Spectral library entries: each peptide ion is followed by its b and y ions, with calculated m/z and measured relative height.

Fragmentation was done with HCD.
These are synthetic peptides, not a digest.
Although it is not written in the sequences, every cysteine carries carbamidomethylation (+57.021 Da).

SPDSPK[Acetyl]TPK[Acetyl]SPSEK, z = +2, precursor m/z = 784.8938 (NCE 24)
[147.113,5.00] (y1)
[185.092,7.00] (b2)
[276.155,2.00] (y2)
[300.119,18.01] (b3)
[363.187,2.00] (y3)
[387.151,45.00] (b4)
[460.240,34.01] (y4)
[484.204,2.00] (b5)
[547.272,20.00] (y5)
[591.822,98.00] (y10(2+))
[635.338,32.01] (y11(2+))
[654.309,20.00] (b6)
[692.851,7.00] (y12(2+))
[717.378,2.00] (y6)
[741.378,20.00] (y13(2+))
[755.357,42.99] (b7)
[814.430,100.00] (y7)
[915.478,33.01] (y8)
[1022.515,11.00] (b9)
[1085.584,7.00] (y9)
[1109.547,14.00] (b10)
[1182.636,60.01] (y10)
[1269.668,14.00] (y11)
[1384.695,10.00] (y12)
[1422.675,3.00] (b13)

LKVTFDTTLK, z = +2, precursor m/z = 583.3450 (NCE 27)
[147.113,4.00] (y1)
[242.186,35.01] (b2)
[260.197,2.00] (y2)
[341.255,15.00] (b3)
[361.245,2.00] (y3)
[442.302,2.00] (b4)
[462.292,7.00] (y4)
[526.803,30.00] (y9(2+))
[577.319,4.00] (y5)
[589.371,1.00] (b5)
[704.398,3.00] (b6)
[724.388,11.00] (y6)
[825.435,49.00] (y7)
[906.493,5.00] (b8)
[924.504,100.00] (y8)
[1052.599,2.00] (y9)

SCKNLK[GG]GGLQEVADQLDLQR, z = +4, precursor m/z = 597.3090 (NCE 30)
[175.119,9.00] (y1)
[248.070,12.00] (b2)
[303.178,13.00] (y2)
[322.690,4.00] (y5(2+))
[376.165,3.00] (b3)
[386.719,4.00] (y6(2+))
[416.262,30.00] (y3)
[423.219,6.00] (b6(2+))
[443.891,6.00] (b11(3+))
[444.233,8.00] (y7(2+))
[476.914,2.00] (b12(3+))
[490.208,3.00] (b4)
[531.289,100.00] (y4)
[536.782,8.00] (b9(2+))
[538.935,2.00] (b14(3+))
[600.811,22.00] (b10(2+))
[603.292,15.00] (b5)
[644.373,54.98] (y5)
[657.836,3.00] (y11(2+))
[665.333,72.02] (b11(2+))
[714.867,30.00] (b12(2+))
[750.385,17.00] (b13(2+))
[772.431,18.99] (y6)
[807.899,20.00] (b14(2+))
[845.430,13.00] (b6)
[871.928,18.01] (b15(2+))
[887.458,27.00] (y7)
[902.451,3.00] (b7)
[958.495,28.00] (y8)
[1072.557,5.00] (b9)
[1200.615,3.00] (b10)

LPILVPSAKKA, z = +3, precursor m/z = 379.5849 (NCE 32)
[211.144,83.98] (b2)
[218.150,26.00] (y2)
[301.187,56.01] (y6(2+))
[324.228,89.99] (b3)
[346.245,17.00] (y3)
[350.721,5.00] (y7(2+))
[407.263,3.00] (y8(2+))
[417.282,12.00] (y4)
[437.312,13.00] (b4)
[463.805,2.00] (y9(2+))
[504.314,30.00] (y5)
[536.381,3.00] (b5)
[601.367,100.00] (y6)
[700.435,23.00] (y7)
[813.519,15.00] (y8)
[926.603,3.00] (y9)

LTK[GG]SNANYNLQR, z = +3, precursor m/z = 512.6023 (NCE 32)
[175.119,23.00] (y1)
[208.634,2.00] (y3(2+))
[215.139,17.00] (b2)
[303.178,31.01] (y2)
[329.680,2.00] (b5(2+))
[347.188,3.00] (y5(2+))
[365.198,2.00] (b6(2+))
[404.209,1.00] (y6(2+))
[416.262,62.01] (y3)
[422.220,3.00] (b7(2+))
[457.277,6.00] (b3)
[503.751,2.00] (b8(2+))
[530.305,100.00] (y4)
[544.309,4.00] (b4)
[617.315,2.00] (b10(2+))
[658.352,8.00] (b5)
[661.334,10.00] (y10(2+))
[693.368,77.00] (y5)
[711.858,11.00] (y11(2+))
[729.389,21.00] (b6)
[807.411,35.01] (y6)
[843.432,13.00] (b7)
[878.448,7.00] (y7)
[992.491,9.00] (y8)
[1079.523,14.00] (y9)

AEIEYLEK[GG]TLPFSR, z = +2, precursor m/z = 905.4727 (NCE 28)
[175.119,4.00] (y1)
[201.087,15.00] (b2)
[262.151,6.00] (y2)
[314.171,12.00] (b3)
[409.219,4.00] (y3)
[443.214,18.01] (b4)
[506.272,100.00] (y4)
[546.296,1.00] (y8(2+))
[602.838,3.00] (y9(2+))
[606.277,17.00] (b5)
[619.356,21.00] (y5)
[684.370,8.00] (y10(2+))
[719.361,10.00] (b6)
[720.404,28.00] (y6)
[748.891,6.00] (y11(2+))
[805.433,9.00] (y12(2+))
[962.542,22.00] (y7)
[1090.542,6.00] (b8)
[1091.584,35.01] (y8)
[1191.589,3.00] (b9)
[1204.668,25.00] (y9)
[1304.673,8.00] (b10)
[1367.732,15.00] (y10)
[1496.774,8.00] (y11)
[1609.858,1.00] (y12)

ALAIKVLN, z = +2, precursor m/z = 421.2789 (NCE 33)
[133.061,30.00] (y1)
[185.128,100.00] (b2)
[246.145,10.00] (y2)
[256.166,24.00] (b3)
[369.250,16.00] (b4)
[473.308,26.00] (y4)
[586.392,31.01] (y5)
[596.413,10.00] (b6)
[657.429,20.00] (y6)

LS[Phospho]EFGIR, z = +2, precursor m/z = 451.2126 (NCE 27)
[175.119,21.00] (y1)
[246.650,7.00] (y4(2+))
[281.090,14.00] (b2)
[288.203,6.00] (y2)
[345.224,60.99] (y3)
[410.132,1.00] (b3)
[492.293,100.00] (y4)
[621.336,50.00] (y5)
[788.334,31.01] (y6)